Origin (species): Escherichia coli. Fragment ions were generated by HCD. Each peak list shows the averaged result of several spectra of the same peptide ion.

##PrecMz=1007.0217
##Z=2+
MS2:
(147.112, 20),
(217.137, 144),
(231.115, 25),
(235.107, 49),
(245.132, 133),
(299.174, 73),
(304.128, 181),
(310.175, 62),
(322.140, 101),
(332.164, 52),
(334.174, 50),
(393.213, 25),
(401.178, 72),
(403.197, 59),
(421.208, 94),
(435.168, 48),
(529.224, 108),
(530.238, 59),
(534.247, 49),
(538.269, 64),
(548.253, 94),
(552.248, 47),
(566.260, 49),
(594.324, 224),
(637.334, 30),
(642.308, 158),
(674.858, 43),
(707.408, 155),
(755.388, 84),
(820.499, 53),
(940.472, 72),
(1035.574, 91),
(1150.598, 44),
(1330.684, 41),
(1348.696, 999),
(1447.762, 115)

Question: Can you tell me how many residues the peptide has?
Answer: Residues: 18.

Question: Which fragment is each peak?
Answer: y1+ = 147.112; y2+ = 310.175; y5+ = 594.324; y6+ = 707.408; y7+ = 820.499; y9+ = 1035.574; y10+ = 1150.598; y12+ = 1348.696; y12++ = 674.858; y13+ = 1447.762; b2+ = 245.132; b3+ = 332.164; b5+ = 566.260; y12-H2O+ = 1330.684; b4-H2O+ = 401.178; b5-H2O+ = 548.253; a2+ = 217.137; a5+ = 538.269; internal-SF = 235.107; internal-IGQ = 299.174; internal-SSF-H2O = 304.128; internal-SSF = 322.140; internal-SFV = 334.174; internal-SSFV = 421.208; internal-PTDSQ = 529.224; internal-PTDSQI = 642.308

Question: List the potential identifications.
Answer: MLSSFVPTDSQIIGQVYK [0.99]

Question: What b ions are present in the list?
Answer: b2, b3 and b5.